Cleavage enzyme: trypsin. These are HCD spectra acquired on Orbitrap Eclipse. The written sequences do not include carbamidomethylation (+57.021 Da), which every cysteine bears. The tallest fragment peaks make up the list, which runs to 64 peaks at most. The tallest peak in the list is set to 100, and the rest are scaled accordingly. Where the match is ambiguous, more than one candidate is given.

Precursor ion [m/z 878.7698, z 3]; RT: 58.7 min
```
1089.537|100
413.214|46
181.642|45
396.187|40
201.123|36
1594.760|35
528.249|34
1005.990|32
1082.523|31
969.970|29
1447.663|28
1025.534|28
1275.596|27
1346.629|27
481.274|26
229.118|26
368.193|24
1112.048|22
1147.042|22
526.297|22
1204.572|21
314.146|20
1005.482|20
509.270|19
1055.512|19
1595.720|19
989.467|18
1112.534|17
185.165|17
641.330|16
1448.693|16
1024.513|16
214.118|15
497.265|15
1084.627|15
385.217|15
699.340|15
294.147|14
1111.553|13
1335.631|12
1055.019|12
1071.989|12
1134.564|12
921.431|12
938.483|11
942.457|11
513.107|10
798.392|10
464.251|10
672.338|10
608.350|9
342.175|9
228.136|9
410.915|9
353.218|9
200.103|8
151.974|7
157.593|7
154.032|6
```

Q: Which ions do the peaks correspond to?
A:
y9+ 1089.537
b5+ 413.214
b5-NH3+ 396.187
IS internal 201.123
y14+ 1594.760
y4+ 528.249
y19++ isotope 1005.990
y18++ 969.970
y13+ 1447.663
y9-CH4SO+ 1025.534
y11+ 1275.596
y12+ 1346.629
y21++ isotope 1112.048
b6+ 526.297
y10+ 1204.572
b4+ 314.146
y19++ 1005.482
b6-NH3+ 509.270
y20++ isotope 1055.512
y5+ 641.330
NV internal 214.118
a5+ 385.217
y2+ 294.147
y21++ 1111.553
y20++ 1055.019
y4-CH4SO+ 464.251
GANV internal 342.175
VAG internal 228.136
b3+ 200.103

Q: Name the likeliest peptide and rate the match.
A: {"AGANVIVAGTSVFTAADPHDVISFM(+15.99)K": 0.90}